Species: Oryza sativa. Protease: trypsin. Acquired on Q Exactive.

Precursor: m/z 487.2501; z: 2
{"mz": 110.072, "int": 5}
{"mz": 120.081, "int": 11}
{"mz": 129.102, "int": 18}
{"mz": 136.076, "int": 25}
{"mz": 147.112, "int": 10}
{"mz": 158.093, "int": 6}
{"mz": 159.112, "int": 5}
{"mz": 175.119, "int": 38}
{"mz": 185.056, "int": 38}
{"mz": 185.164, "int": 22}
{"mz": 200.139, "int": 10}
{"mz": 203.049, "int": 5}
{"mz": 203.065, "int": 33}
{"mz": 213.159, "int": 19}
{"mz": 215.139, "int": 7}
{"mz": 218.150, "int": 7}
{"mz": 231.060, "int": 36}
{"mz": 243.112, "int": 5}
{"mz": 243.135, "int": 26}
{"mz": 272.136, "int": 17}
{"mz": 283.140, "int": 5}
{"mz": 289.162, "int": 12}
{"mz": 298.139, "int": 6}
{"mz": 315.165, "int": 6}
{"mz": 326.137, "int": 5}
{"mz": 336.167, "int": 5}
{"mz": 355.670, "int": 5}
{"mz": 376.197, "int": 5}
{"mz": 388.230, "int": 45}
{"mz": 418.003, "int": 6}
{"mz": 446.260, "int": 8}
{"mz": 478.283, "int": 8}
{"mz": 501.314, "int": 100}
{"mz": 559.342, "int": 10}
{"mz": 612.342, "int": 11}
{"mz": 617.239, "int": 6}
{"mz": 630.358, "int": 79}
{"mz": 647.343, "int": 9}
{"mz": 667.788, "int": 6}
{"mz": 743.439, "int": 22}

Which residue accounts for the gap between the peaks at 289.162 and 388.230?
The peaks are 99.068 apart, matching valine (V) with residue mass 99.068.

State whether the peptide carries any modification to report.
No modification to report.

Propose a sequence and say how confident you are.
DDLELVNR
Confidence: almost certain
Not ruled out: none

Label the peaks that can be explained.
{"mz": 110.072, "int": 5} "?"
{"mz": 120.081, "int": 11} "?"
{"mz": 129.102, "int": 18} "?"
{"mz": 136.076, "int": 25} "?"
{"mz": 147.112, "int": 10} "?"
{"mz": 158.093, "int": 6} "y1-NH3"
{"mz": 159.112, "int": 5} "?"
{"mz": 175.119, "int": 38} "y1"
{"mz": 185.056, "int": 38} "?"
{"mz": 185.164, "int": 22} "int(LV-CO)"
{"mz": 200.139, "int": 10} "?"
{"mz": 203.049, "int": 5} "?"
{"mz": 203.065, "int": 33} "a2"
{"mz": 213.159, "int": 19} "int(LV)"
{"mz": 215.139, "int": 7} "int(LE-CO)"
{"mz": 218.150, "int": 7} "?"
{"mz": 231.060, "int": 36} "b2"
{"mz": 243.112, "int": 5} "?"
{"mz": 243.135, "int": 26} "int(LE)"
{"mz": 272.136, "int": 17} "y2-NH3"
{"mz": 283.140, "int": 5} "?"
{"mz": 289.162, "int": 12} "y2"
{"mz": 298.139, "int": 6} "?"
{"mz": 315.165, "int": 6} "?"
{"mz": 326.137, "int": 5} "b3-H2O"
{"mz": 336.167, "int": 5} "?"
{"mz": 355.670, "int": 5} "?"
{"mz": 376.197, "int": 5} "?"
{"mz": 388.230, "int": 45} "y3"
{"mz": 418.003, "int": 6} "?"
{"mz": 446.260, "int": 8} "?"
{"mz": 478.283, "int": 8} "?"
{"mz": 501.314, "int": 100} "y4"
{"mz": 559.342, "int": 10} "?"
{"mz": 612.342, "int": 11} "y5-H2O"
{"mz": 617.239, "int": 6} "?"
{"mz": 630.358, "int": 79} "y5"
{"mz": 647.343, "int": 9} "?"
{"mz": 667.788, "int": 6} "?"
{"mz": 743.439, "int": 22} "y6"

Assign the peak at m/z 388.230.
For m/z 388.230, the assignment is y3: the last 3 residues (VNR), charge 1+.

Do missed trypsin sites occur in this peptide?
Missed cleavages: none.

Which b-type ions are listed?
b2.